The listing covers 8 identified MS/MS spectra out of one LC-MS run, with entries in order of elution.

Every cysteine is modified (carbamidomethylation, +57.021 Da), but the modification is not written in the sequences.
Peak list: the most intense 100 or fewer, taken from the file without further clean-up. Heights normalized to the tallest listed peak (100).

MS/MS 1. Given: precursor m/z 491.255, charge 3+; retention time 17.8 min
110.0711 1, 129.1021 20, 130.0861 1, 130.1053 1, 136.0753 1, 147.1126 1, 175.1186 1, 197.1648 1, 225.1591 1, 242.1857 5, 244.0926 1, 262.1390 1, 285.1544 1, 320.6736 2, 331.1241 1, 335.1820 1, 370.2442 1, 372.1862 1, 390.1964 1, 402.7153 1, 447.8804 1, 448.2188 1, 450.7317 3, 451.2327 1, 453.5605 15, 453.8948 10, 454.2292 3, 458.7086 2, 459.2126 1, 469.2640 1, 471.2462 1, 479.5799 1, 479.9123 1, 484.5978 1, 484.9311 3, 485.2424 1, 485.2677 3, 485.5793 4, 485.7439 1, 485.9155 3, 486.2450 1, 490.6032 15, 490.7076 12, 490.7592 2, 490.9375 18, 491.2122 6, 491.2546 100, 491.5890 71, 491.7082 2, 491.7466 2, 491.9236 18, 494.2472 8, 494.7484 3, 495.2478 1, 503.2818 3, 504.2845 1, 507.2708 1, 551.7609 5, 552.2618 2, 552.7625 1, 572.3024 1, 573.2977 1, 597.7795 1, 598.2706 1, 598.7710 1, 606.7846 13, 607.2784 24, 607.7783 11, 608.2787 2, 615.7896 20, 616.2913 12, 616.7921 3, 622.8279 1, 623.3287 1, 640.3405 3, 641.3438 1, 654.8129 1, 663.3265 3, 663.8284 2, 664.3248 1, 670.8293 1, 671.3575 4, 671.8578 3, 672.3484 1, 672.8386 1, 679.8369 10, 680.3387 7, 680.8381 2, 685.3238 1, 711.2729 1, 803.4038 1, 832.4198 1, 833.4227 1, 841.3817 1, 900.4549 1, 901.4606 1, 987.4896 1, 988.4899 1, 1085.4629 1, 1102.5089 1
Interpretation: IKQDSPYHLQDK (confidence 0.99)
Formula: C65H102N18O21; Precursor neutral mass: 1470.743 Da; Order taken from the database: none
Peak assignments:
immonium H 110.0711
y1-H2O 129.1021
y1-NH3 130.0861
y1-H2O M+1 130.1053
immonium Y 136.0753
y1 147.1126
b2-NH3 225.1591
b2 242.1857
QD internal 244.0926
y2 262.1390
y5^2+ 320.6736
QDS internal 331.1241
b6^2+ 335.1820
b3 370.2442
y3-H2O 372.1862
y3 390.1964
y7^2+ 450.7317
y7^2+ M+1 451.2327
y11^3+ 453.5605
y11^3+ M+1 453.8948
y11^3+ M+2 454.2292
b8^2+ 485.2424
y4-H2O 485.2677
prec-NH3^3+ 485.5793
b8^2+ M+1 485.7439
prec-NH3^3+ M+1 485.9155
b8^2+ M+2 486.2450
prec^3+ 491.2546
prec^3+ M+1 491.5890
prec^3+ M+2 491.9236
y8^2+ 494.2472
y8^2+ M+1 494.7484
y8^2+ M+2 495.2478
y4 503.2818
y4 M+1 504.2845
y9^2+ 551.7609
y9^2+ M+1 552.2618
y9^2+ M+2 552.7625
b5 572.3024
y10-H2O^2+ 606.7846
y10-NH3^2+ 607.2784
y10-NH3^2+ M+1 607.7783
y10-NH3^2+ M+2 608.2787
y10^2+ 615.7896
y10^2+ M+1 616.2913
y10^2+ M+2 616.7921
y5 640.3405
y5 M+1 641.3438
b11-NH3^2+ 654.8129
b11^2+ 663.3265
b11^2+ M+1 663.8284
b11^2+ M+2 664.3248
y11-H2O^2+ 670.8293
y11^2+ 679.8369
y11^2+ M+1 680.3387
y11^2+ M+2 680.8381
y6 803.4038
b7 832.4198
b7 M+1 833.4227
y7 900.4549
y7 M+1 901.4606
y8 987.4896
y8 M+1 988.4899
y9 1102.5089

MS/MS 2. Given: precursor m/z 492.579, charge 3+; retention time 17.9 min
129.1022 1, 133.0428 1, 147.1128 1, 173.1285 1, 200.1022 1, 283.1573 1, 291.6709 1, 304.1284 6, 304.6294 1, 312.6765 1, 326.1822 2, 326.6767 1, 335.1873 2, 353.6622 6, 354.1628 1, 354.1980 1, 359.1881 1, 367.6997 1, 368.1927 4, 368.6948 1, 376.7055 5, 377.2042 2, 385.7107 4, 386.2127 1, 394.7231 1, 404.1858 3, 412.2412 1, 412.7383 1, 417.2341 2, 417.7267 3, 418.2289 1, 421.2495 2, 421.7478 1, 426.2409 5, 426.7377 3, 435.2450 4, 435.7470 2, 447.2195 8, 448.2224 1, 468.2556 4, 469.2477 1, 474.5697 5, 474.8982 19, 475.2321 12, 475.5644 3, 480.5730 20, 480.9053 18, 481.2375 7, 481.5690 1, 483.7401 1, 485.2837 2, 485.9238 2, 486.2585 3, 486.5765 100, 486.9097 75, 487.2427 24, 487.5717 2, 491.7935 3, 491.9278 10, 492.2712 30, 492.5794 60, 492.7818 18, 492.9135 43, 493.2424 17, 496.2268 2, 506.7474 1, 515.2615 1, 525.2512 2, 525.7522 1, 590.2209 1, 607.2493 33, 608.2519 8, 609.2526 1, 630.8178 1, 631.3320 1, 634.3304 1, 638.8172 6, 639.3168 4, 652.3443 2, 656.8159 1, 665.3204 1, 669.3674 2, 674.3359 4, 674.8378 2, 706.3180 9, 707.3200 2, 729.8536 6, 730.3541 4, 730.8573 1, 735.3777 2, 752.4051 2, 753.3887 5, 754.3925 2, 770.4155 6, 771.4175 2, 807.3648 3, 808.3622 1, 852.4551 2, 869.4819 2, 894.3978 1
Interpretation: QSRLPSTVCGNEK (confidence 0.99)
Formula: C59H102N20O22S; Precursor neutral mass: 1474.715 Da; Order taken from the database: R3-L4, G10-E12
Peak assignments:
y1-H2O 129.1022
immonium C(cam) 133.0428
y1 147.1128
b5-NH3^2+ 283.1573
b5^2+ 291.6709
y5^2+ 304.1284
y5^2+ M+1 304.6294
b6-H2O^2+ 326.1822
b6-NH3^2+ 326.6767
b6^2+ 335.1873
y6^2+ 353.6622
y6^2+ M+1 354.1628
b7-H2O^2+ 376.7055
b7-H2O^2+ M+1 377.2042
b7^2+ 385.7107
b7^2+ M+1 386.2127
y7^2+ 404.1858
b8-H2O^2+ 426.2409
b8^2+ 435.2450
b8^2+ M+1 435.7470
y4 447.2195
y4 M+1 448.2224
b4-NH3 468.2556
b4 485.2837
prec-H2O^3+ 486.5765
prec-H2O^3+ M+1 486.9097
prec-H2O^3+ M+2 487.2427
prec^3+ 492.5794
prec^3+ M+1 492.9135
y9^2+ 496.2268
b9-NH3^2+ 506.7474
b9^2+ 515.2615
y5-NH3 590.2209
y5 607.2493
y5 M+1 608.2519
y5 M+2 609.2526
y11^2+ 630.8178
b6-NH3 652.3443
b6 669.3674
y12^2+ 674.3359
y12^2+ M+1 674.8378
y6 706.3180
y6 M+1 707.3200
b7-H2O 752.4051
b7-NH3 753.3887
b7-NH3 M+1 754.3925
b7 770.4155
b7 M+1 771.4175
y7 807.3648
y7 M+1 808.3622
b8-NH3 852.4551
b8 869.4819
y8 894.3978

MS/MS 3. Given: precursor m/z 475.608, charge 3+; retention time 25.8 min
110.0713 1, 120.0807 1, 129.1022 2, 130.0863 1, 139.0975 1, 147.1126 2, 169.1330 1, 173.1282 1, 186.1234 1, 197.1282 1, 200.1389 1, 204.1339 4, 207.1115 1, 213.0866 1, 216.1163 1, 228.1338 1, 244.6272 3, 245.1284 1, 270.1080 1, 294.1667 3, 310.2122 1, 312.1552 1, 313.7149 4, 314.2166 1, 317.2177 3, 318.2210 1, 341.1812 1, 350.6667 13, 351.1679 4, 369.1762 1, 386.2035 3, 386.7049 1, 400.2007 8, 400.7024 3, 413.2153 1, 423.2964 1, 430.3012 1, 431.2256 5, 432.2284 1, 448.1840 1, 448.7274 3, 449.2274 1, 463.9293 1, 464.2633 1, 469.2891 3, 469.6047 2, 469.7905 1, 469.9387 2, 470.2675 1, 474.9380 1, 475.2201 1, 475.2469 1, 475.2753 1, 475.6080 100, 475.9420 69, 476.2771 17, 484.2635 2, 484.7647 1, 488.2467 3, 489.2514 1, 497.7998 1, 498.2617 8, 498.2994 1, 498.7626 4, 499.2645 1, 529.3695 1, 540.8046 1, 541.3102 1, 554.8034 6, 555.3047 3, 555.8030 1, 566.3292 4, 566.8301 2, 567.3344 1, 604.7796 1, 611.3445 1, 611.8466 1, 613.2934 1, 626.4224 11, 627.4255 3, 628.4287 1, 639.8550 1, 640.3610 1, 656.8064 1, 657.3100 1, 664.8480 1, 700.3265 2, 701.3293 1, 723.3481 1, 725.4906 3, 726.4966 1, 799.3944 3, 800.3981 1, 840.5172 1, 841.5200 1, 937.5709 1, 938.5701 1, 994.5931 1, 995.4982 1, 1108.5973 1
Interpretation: RHHGPDVPVILGK (confidence 0.99)
Formula: C64H105N21O16; Precursor neutral mass: 1423.802 Da; Order taken from the database: R1-H2
Peak assignments:
immonium H 110.0713
y1-H2O 129.1022
y1-NH3 130.0863
y1 147.1126
VP-CO internal 169.1330
y2-H2O 186.1234
VP internal 197.1282
y2 204.1339
b3-H2O^2+ 207.1115
PD internal 213.0866
b3^2+ 216.1163
b4^2+ 244.6272
b4^2+ M+1 245.1284
GPD internal 270.1080
b2 294.1667
PVI internal 310.2122
PDV internal 312.1552
y6^2+ 313.7149
y6^2+ M+1 314.2166
y3 317.2177
y3 M+1 318.2210
b6^2+ 350.6667
b6^2+ M+1 351.1679
GPDV internal 369.1762
b7^2+ 400.2007
b7^2+ M+1 400.7024
b3-H2O 413.2153
PVIL internal 423.2964
y4 430.3012
b3 431.2256
b3 M+1 432.2284
b8^2+ 448.7274
b8^2+ M+1 449.2274
y9^2+ 469.2891
prec-H2O^3+ 469.6047
y9^2+ M+1 469.7905
prec-H2O^3+ M+1 469.9387
prec^3+ 475.6080
prec^3+ M+1 475.9420
prec^3+ M+2 476.2771
b4 488.2467
b4 M+1 489.2514
y10^2+ 497.7998
b9^2+ 498.2617
y10^2+ M+1 498.2994
b9^2+ M+1 498.7626
b9^2+ M+2 499.2645
y5 529.3695
b10^2+ 554.8034
b10^2+ M+1 555.3047
b10^2+ M+2 555.8030
y11^2+ 566.3292
y11^2+ M+1 566.8301
y11^2+ M+2 567.3344
b11^2+ 611.3445
b11^2+ M+1 611.8466
y6 626.4224
y6 M+1 627.4255
y6 M+2 628.4287
b12^2+ 639.8550
b12^2+ M+1 640.3610
b6 700.3265
b6 M+1 701.3293
y7 725.4906
y7 M+1 726.4966
b7 799.3944
b7 M+1 800.3981
y8 840.5172
y8 M+1 841.5200
y9 937.5709
y9 M+1 938.5701
y10 994.5931
b10 1108.5973

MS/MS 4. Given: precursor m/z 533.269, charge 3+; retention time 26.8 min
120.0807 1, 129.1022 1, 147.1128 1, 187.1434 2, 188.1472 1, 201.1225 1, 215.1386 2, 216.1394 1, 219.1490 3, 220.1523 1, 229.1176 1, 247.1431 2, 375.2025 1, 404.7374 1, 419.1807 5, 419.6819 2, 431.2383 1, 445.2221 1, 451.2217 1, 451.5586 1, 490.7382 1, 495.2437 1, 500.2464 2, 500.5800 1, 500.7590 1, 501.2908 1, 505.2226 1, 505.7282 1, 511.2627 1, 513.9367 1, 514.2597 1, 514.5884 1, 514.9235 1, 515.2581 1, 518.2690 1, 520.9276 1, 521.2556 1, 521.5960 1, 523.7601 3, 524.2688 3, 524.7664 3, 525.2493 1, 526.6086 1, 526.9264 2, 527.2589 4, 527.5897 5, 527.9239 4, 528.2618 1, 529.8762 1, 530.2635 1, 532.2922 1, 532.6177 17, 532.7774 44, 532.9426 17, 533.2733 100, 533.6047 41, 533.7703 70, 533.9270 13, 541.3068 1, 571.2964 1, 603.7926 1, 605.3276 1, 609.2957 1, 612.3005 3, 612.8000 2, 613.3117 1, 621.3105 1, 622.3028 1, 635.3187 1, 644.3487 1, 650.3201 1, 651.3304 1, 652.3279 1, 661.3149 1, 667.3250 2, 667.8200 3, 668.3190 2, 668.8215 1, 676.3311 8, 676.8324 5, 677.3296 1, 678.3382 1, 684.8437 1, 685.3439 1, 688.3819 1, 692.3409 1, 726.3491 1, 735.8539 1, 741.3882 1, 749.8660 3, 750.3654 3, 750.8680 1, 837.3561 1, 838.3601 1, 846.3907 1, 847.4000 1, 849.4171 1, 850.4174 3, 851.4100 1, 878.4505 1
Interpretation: VFQCGKYANVFHK (confidence 0.99)
Formula: C74H108N20O18S; Precursor neutral mass: 1596.785 Da; Order taken from the database: C4-K6, Y7-A8, N9-V10, F11-H12
Peak assignments:
immonium F 120.0807
y1-H2O 129.1022
y1 147.1128
a2 219.1490
a2 M+1 220.1523
b2 247.1431
b3 375.2025
y3 431.2383
y11^3+ 451.2217
y11^3+ M+1 451.5586
y12^3+ 500.2464
y12^3+ M+1 500.5800
prec-H2O^3+ 527.2589
prec-NH3^3+ 527.5897
prec-NH3^3+ M+1 527.9239
prec-NH3^3+ M+2 528.2618
y10-NH3^2+ 603.7926
y10^2+ 612.3005
y10^2+ M+1 612.8000
y5 644.3487
y11-NH3^2+ 667.8200
y11-NH3^2+ M+1 668.3190
y11-NH3^2+ M+2 668.8215
y11^2+ 676.3311
y11^2+ M+1 676.8324
y11^2+ M+2 677.3296
b12^2+ 726.3491
y12^2+ 749.8660
y12^2+ M+1 750.3654
y12^2+ M+2 750.8680
y7 878.4505

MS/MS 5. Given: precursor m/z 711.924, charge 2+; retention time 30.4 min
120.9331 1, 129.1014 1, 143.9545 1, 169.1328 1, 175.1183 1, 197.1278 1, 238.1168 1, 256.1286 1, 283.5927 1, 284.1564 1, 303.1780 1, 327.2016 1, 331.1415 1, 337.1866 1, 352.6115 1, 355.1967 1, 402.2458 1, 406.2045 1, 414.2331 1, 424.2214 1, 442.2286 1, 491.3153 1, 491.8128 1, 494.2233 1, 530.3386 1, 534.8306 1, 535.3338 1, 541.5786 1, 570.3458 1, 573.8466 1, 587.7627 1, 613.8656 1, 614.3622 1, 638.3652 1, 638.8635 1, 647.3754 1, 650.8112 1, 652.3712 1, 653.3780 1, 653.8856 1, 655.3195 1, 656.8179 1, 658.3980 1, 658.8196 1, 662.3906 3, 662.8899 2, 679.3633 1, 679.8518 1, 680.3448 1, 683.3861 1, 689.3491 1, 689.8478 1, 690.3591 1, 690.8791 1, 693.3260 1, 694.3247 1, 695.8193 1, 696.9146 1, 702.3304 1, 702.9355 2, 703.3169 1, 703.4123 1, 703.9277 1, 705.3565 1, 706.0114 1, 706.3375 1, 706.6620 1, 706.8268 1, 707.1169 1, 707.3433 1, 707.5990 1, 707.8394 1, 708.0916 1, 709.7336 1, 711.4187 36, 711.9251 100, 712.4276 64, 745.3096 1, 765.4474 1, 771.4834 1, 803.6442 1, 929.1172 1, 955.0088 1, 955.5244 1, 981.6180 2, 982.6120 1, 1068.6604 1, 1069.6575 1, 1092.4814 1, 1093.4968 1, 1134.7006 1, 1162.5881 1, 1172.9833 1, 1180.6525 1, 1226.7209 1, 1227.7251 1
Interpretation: VPSASPLIQKINR (confidence 0.99)
Formula: C63H111N19O18; Precursor neutral mass: 1421.833 Da; Order taken from the database: P6-L7
Peak assignments:
a2 169.1328
y1 175.1183
b2 197.1278
PSA-H2O internal 238.1168
PSA internal 256.1286
b3 284.1564
a4 327.2016
b4-H2O 337.1866
b4 355.1967
y3 402.2458
a5 414.2331
b5-H2O 424.2214
b5 442.2286
y8^2+ 491.3153
y8^2+ M+1 491.8128
y4 530.3386
y9^2+ 534.8306
y9^2+ M+1 535.3338
y10^2+ 570.3458
y11^2+ 613.8656
y11^2+ M+1 614.3622
b7 652.3712
y12-H2O^2+ 653.3780
y12-H2O^2+ M+1 653.8856
y5 658.3980
y12^2+ 662.3906
y12^2+ M+1 662.8899
prec-NH3^2+ 703.4123
prec^2+ 711.9251
prec^2+ M+1 712.4276
b8 765.4474
y6 771.4834
y8 981.6180
y9 1068.6604
y9 M+1 1069.6575
b11 1134.7006
y11 1226.7209
y11 M+1 1227.7251

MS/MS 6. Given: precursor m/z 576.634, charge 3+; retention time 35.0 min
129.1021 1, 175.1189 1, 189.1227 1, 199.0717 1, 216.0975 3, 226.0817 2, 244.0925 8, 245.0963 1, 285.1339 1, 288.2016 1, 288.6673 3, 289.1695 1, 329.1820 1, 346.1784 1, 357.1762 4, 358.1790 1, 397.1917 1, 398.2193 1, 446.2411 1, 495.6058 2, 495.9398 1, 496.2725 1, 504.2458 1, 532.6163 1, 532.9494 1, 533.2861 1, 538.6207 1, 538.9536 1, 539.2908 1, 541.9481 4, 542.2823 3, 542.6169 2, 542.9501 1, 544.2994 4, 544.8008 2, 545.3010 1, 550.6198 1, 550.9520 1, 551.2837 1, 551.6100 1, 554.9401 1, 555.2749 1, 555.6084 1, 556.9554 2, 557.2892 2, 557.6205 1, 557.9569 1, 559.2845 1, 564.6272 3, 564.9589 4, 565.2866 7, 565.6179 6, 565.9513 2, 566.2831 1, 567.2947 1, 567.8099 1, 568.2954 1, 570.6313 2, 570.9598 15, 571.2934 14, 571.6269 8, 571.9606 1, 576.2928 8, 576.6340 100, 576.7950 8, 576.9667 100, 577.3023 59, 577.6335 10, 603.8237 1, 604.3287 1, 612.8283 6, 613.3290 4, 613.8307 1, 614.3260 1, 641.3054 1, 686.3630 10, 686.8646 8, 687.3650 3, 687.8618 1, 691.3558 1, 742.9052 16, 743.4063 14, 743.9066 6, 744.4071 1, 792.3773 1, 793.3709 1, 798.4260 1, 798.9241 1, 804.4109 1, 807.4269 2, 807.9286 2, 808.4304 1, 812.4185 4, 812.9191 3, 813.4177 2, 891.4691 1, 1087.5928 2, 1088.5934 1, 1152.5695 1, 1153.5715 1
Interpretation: NELFHPVSLDCKLR (confidence 0.99)
Formula: C76H122N22O22S; Precursor neutral mass: 1726.880 Da; Order taken from the database: P6-V7, S8-L9, C11-K12
Peak assignments:
y1 175.1189
a2 216.0975
b2-H2O 226.0817
b2 244.0925
b2 M+1 245.0963
FH internal 285.1339
y2 288.2016
y4^2+ 288.6673
y4^2+ M+1 289.1695
a3 329.1820
y5^2+ 346.1784
b3 357.1762
b3 M+1 358.1790
LFH internal 398.2193
y7^2+ 446.2411
y12^3+ 495.6058
y12^3+ M+1 495.9398
y12^3+ M+2 496.2725
b4 504.2458
y13^3+ 538.6207
y13^3+ M+1 538.9536
y13^3+ M+2 539.2908
y9^2+ 544.2994
y9^2+ M+1 544.8008
y9^2+ M+2 545.3010
prec-H2O^3+ 570.6313
prec-NH3^3+ 570.9598
prec-NH3^3+ M+1 571.2934
prec-NH3^3+ M+2 571.6269
prec-NH3^3+ M+3 571.9606
prec^3+ 576.6340
prec^3+ M+1 576.9667
prec^3+ M+2 577.3023
prec^3+ M+3 577.6335
y10-H2O^2+ 603.8237
y10-H2O^2+ M+1 604.3287
y10^2+ 612.8283
y10^2+ M+1 613.3290
y10^2+ M+2 613.8307
b5 641.3054
y11^2+ 686.3630
y11^2+ M+1 686.8646
y11^2+ M+2 687.3650
y11^2+ M+3 687.8618
y5 691.3558
y12^2+ 742.9052
y12^2+ M+1 743.4063
y12^2+ M+2 743.9066
y12^2+ M+3 744.4071
y13-H2O^2+ 798.4260
y13-H2O^2+ M+1 798.9241
y13^2+ 807.4269
y13^2+ M+1 807.9286
y13^2+ M+2 808.4304
y7 891.4691
y9 1087.5928
y9 M+1 1088.5934
b10 1152.5695
b10 M+1 1153.5715

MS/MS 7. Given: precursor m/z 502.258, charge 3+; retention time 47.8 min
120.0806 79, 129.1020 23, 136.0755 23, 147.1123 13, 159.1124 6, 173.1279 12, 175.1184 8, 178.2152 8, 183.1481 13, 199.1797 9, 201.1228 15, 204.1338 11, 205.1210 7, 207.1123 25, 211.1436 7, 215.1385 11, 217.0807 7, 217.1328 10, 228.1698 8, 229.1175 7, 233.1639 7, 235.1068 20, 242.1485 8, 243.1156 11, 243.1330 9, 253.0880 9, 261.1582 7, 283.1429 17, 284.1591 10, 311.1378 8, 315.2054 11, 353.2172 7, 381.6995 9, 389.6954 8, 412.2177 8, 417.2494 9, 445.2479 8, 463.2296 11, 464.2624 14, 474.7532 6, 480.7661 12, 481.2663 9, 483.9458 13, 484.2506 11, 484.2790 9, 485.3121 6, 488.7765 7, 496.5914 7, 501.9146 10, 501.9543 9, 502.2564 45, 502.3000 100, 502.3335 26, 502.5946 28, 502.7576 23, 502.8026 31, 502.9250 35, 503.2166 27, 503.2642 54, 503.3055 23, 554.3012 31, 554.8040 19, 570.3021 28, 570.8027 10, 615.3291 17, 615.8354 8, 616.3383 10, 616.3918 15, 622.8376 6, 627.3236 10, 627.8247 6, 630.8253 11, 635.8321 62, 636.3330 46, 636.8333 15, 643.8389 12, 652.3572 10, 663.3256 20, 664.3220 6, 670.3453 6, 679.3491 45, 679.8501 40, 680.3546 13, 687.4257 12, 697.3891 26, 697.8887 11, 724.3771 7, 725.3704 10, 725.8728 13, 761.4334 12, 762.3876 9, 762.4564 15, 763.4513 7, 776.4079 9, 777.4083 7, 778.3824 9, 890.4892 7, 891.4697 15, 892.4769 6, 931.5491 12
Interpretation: FSYFALIGMRDGK (confidence 0.99)
Formula: C70H105N17O18S; Precursor neutral mass: 1503.752 Da; Order taken from the database: G8-D11
Peak assignments:
immonium F 120.0806
y1-H2O 129.1020
immonium Y 136.0755
y1 147.1123
y2 204.1338
a2 207.1123
b2 235.1068
y8^2+ 445.2479
y9^2+ 480.7661
y9^2+ M+1 481.2663
prec^3+ 502.2564
prec^3+ M+1 502.5946
prec^3+ M+2 502.9250
prec^3+ M+3 503.2642
y10^2+ 554.3012
y10^2+ M+1 554.8040
y11-NH3^2+ 627.3236
y11-NH3^2+ M+1 627.8247
y11^2+ 635.8321
y11^2+ M+1 636.3330
y11^2+ M+2 636.8333
y6 663.3256
y12-H2O^2+ 670.3453
y12^2+ 679.3491
y12^2+ M+1 679.8501
y12^2+ M+2 680.3546
y7 776.4079
y7 M+1 777.4083

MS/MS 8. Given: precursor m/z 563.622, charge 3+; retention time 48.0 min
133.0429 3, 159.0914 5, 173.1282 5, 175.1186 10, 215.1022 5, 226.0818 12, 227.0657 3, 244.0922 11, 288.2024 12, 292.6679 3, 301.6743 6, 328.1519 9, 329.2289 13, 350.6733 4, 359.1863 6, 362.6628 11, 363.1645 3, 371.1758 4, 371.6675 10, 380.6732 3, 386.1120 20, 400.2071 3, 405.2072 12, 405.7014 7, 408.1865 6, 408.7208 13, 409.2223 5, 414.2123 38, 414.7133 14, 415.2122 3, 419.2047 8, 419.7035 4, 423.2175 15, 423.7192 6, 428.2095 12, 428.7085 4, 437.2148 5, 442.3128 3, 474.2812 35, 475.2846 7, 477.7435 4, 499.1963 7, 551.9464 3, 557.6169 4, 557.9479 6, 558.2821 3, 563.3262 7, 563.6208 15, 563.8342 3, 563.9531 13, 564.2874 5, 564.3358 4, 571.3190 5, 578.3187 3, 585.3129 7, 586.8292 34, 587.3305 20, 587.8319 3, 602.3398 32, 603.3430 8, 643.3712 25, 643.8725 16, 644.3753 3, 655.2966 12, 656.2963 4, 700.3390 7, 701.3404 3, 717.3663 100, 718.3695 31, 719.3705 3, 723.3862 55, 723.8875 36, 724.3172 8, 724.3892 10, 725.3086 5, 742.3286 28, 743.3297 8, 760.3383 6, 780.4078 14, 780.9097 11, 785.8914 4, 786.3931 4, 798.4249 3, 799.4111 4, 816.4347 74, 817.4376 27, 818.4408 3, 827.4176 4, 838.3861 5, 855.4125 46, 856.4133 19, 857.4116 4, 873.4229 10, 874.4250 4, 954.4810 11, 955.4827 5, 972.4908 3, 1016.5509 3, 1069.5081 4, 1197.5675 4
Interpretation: ENCIRSIVDQWIR (confidence 0.99)
Formula: C72H117N23O22S; Precursor neutral mass: 1687.844 Da; Order taken from the database: none
Peak assignments:
immonium C(cam) 133.0429
immonium W 159.0914
y1 175.1186
VD internal 215.1022
b2-H2O 226.0818
b2-NH3 227.0657
b2 244.0922
y2 288.2024
y4^2+ 301.6743
b5-H2O^2+ 328.1519
y5-NH3^2+ 350.6733
y5^2+ 359.1863
b6-H2O^2+ 371.6675
b6^2+ 380.6732
b3-H2O 386.1120
y6-NH3^2+ 400.2071
y6^2+ 408.7208
y6^2+ M+1 409.2223
b7-H2O^2+ 428.2095
b7-H2O^2+ M+1 428.7085
b7^2+ 437.2148
y3 474.2812
y3 M+1 475.2846
b8-H2O^2+ 477.7435
b4-H2O 499.1963
prec-H2O^3+ 557.6169
prec-NH3^3+ 557.9479
prec-NH3^3+ M+1 558.2821
prec^3+ 563.6208
prec^3+ M+1 563.9531
prec^3+ M+2 564.2874
y9-NH3^2+ 578.3187
y4-NH3 585.3129
y9^2+ 586.8292
y9^2+ M+1 587.3305
y9^2+ M+2 587.8319
y4 602.3398
y4 M+1 603.3430
y10^2+ 643.3712
y10^2+ M+1 643.8725
y10^2+ M+2 644.3753
b5-H2O 655.2966
b5-H2O M+1 656.2963
y5-NH3 700.3390
y5-NH3 M+1 701.3404
y5 717.3663
y5 M+1 718.3695
y5 M+2 719.3705
y11^2+ 723.3862
y11^2+ M+1 723.8875
y11^2+ M+2 724.3892
b6-H2O 742.3286
b6-H2O M+1 743.3297
b6 760.3383
y12^2+ 780.4078
y12^2+ M+1 780.9097
y6-H2O 798.4249
y6-NH3 799.4111
y6 816.4347
y6 M+1 817.4376
y6 M+2 818.4408
b7-H2O 855.4125
b7-H2O M+1 856.4133
b7-H2O M+2 857.4116
b7 873.4229
b7 M+1 874.4250
b8-H2O 954.4810
b8-H2O M+1 955.4827
b8 972.4908
y8 1016.5509
b9-H2O 1069.5081
b10-H2O 1197.5675

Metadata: Sample conditions: run type: standard. Fragmentation mode: HCD. Origin: chemical peptide synthesis.